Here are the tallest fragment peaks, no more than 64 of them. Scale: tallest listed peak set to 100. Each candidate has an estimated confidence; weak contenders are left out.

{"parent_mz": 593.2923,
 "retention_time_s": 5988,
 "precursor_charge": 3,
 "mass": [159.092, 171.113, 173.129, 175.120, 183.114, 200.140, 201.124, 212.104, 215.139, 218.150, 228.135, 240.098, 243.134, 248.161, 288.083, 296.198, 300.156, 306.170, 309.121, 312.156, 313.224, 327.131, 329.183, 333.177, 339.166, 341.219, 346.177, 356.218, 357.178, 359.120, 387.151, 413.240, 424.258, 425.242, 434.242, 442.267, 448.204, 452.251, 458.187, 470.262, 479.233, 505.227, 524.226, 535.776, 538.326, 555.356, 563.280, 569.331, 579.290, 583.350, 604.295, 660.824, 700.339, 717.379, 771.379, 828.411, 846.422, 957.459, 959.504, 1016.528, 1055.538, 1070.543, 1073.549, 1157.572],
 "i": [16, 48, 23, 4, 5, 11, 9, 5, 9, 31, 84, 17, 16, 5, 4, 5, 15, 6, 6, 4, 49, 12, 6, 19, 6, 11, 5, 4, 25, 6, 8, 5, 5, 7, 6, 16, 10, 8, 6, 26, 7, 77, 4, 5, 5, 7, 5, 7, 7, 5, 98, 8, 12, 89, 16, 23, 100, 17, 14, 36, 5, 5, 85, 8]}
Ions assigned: y2 = 248.161, y3 = 434.242, y4 = 563.280, y5 = 700.339, y6 = 771.379, y7 = 957.459, y7^2+ = 479.233, y8 = 1070.543, y8^2+ = 535.776, y9 = 1157.572, y9^2+ = 579.290, y10^2+ = 660.824, b2-H2O = 240.098, b3-H2O = 327.131, imm(W) = 159.092
Match: EQSLYSLWAHEWTK
Chance of being right: 90%
Modified residues: none; Theoretical neutral mass: 1776.8471 Da; Mass error: +4.5 ppm; Intensity explained: 12%; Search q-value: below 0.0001; Neutral mass: 1776.855 Da; Stretches of unproven order: E1-L4, T13-K14

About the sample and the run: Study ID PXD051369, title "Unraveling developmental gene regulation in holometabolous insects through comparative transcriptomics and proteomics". Organism(s): Bombyx mori. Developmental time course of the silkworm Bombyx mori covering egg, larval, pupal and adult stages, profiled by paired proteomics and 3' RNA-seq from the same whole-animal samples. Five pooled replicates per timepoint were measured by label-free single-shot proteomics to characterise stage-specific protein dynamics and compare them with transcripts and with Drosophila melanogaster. Sample details: material: whole animal; time: pupa, day 3 post-pupation; stage: pupa. Proteins were subjected to digestion with trypsin. Fragmentation: HCD; instrument: Orbitrap Exploris 480.